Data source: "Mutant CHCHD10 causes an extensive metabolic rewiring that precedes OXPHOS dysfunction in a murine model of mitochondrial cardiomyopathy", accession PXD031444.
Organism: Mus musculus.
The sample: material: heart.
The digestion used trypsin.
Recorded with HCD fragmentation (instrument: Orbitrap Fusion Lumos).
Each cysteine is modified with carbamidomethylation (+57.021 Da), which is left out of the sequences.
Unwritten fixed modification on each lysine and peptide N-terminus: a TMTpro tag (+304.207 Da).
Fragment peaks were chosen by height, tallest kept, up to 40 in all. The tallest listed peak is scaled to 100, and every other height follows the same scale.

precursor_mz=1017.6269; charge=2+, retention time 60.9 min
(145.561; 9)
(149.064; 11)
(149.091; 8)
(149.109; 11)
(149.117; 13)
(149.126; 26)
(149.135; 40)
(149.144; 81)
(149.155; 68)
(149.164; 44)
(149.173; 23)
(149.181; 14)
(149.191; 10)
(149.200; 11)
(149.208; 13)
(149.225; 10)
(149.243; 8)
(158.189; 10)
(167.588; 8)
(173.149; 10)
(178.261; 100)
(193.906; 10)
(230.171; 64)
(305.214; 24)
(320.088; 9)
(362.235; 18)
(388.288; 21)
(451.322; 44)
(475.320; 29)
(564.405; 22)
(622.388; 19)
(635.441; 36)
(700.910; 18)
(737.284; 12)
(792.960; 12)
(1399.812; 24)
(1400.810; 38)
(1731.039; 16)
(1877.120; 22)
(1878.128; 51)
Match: GIFTKEDALK
Confidence in the match: 99%
Lower-ranked matches: none
Elemental formula: C75[13C]21H159N15[15N]6O25
Precursor error: +2.4 ppm
Bonds covered: 6 of 9
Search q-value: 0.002
Neutral mass: 2033.239 Da
Assignments:
(145.561; 9) ?
(149.064; 11) ?
(149.091; 8) ?
(149.109; 11) ?
(149.117; 13) ?
(149.126; 26) ?
(149.135; 40) ?
(149.144; 81) ?
(149.155; 68) ?
(149.164; 44) ?
(149.173; 23) ?
(149.181; 14) ?
(149.191; 10) ?
(149.200; 11) ?
(149.208; 13) ?
(149.225; 10) ?
(149.243; 8) ?
(158.189; 10) ?
(167.588; 8) ?
(173.149; 10) ?
(178.261; 100) ?
(193.906; 10) ?
(230.171; 64) ?
(305.214; 24) intact tag
(320.088; 9) ?
(362.235; 18) b1
(388.288; 21) ?
(451.322; 44) y1
(475.320; 29) b2
(564.405; 22) y2
(622.388; 19) b3
(635.441; 36) y3
(700.910; 18) ?
(737.284; 12) ?
(792.960; 12) ?
(1399.812; 24) b7
(1400.810; 38) b7+i
(1731.039; 16) ?
(1877.120; 22) ?
(1878.128; 51) ?